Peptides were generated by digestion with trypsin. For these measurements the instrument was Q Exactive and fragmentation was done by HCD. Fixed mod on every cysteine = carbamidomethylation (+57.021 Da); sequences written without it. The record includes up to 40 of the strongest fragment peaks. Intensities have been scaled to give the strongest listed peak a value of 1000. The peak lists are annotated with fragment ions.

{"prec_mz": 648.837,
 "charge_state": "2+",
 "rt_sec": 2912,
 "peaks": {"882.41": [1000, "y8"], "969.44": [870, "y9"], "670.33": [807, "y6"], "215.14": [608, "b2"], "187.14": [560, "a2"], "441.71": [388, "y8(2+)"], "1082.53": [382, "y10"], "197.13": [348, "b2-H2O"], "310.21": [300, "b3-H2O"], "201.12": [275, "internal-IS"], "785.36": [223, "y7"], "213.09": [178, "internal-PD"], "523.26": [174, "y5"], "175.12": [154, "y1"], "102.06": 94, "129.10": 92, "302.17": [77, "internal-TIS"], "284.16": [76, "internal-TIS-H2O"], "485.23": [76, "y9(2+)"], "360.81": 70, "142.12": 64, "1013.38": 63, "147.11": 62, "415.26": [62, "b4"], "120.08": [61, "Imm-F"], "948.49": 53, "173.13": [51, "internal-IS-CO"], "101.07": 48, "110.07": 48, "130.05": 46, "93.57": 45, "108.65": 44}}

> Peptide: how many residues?
Length: 12 residues.

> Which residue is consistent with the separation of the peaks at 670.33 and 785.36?
It works out to 115.03, which fits aspartate (D) (residue mass 115.03).

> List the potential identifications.
LTISPDFGYGAR [99%]

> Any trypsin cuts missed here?
No, none.

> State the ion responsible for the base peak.
m/z 882.41: y8, the last 8 residues (PDFGYGAR), charge 1+.

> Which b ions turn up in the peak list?
b2 and b4.

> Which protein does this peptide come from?
FK506-binding protein 1 (fkbp1, Q554J3), residues 74 to 85.